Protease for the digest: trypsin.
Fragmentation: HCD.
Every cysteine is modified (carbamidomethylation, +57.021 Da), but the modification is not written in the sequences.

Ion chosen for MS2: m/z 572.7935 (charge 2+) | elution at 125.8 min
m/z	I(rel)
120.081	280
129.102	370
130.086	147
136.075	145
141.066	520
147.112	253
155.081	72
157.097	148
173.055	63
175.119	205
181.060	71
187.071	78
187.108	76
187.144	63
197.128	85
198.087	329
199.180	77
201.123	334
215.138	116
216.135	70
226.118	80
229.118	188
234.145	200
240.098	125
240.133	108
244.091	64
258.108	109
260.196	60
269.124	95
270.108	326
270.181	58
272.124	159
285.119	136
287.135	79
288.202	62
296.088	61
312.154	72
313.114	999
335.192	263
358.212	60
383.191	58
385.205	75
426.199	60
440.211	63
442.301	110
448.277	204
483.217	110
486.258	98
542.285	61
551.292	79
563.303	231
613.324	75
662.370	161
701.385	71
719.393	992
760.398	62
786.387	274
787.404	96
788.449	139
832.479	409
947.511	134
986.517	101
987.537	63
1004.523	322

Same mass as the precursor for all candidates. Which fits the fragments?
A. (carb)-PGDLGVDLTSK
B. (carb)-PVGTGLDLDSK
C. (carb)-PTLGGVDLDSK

(A)

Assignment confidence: 99%
What each peak is: 313.11 (b3) | 719.39 (y7) | 141.07 (b1) | 832.48 (y8) | 129.10 (y1-H2O) | 201.12 (internal-DL-CO) | 198.09 (b2) | 1004.52 (y10) | 335.19 (y3) | 147.11 (y1) | 563.30 (y5) | 448.28 (y4) | 234.15 (y2) | 229.12 (internal-DL) | 662.37 (y6) | 272.12 (internal-GVD) | 157.10 (internal-GV) | 130.09 (y1-NH3) | 285.12 (a3) | 947.51 (y9) | 215.14 (internal-LT) | 483.22 (b5) | 986.52 (y10-H2O) | 197.13 (internal-LT-H2O) | 385.21 (internal-DLGV) | 701.39 (y7-H2O) | 216.14 (y2-H2O) | 187.14 (internal-LT-CO) | 173.06 (internal-GD) | 426.20 (b4) | 270.18 (internal-LGV)